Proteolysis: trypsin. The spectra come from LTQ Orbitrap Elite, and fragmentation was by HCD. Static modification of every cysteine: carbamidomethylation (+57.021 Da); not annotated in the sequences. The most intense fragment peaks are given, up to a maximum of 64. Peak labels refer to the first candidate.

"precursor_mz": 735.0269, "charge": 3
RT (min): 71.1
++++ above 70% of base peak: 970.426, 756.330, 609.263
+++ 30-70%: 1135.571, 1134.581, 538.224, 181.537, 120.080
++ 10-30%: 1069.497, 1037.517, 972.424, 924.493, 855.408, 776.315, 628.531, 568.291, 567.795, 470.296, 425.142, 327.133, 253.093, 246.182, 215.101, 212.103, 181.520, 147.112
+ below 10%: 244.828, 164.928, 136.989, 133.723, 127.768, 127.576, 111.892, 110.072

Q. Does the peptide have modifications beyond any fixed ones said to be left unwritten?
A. None to report.

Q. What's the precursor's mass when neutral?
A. A neutral mass of 2202.059 Da follows from (m/z − 1.00728) × 3.

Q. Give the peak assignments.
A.
- 110.072: imm H
- 120.080: imm F
- 147.112: y1
- 212.103: int(PN)
- 215.101: int(VD)
- 246.182: y2
- 253.093: b2
- 327.133: int(PND)
- 425.142: b4
- 470.296: y4-NH3
- 538.224: b5
- 567.795: y10^2
- 568.291: y10^2 M+1
- 609.263: b6
- 756.330: b7
- 855.408: b8
- 970.426: b9
- 1037.517: y9
- 1069.497: b10
- 1134.581: y10

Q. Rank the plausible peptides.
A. DHGDLAFVDVPNDSSFQIVK (prob. 0.99)

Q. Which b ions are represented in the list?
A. b2, b4, b5, b6, b7, b8, b9 and b10.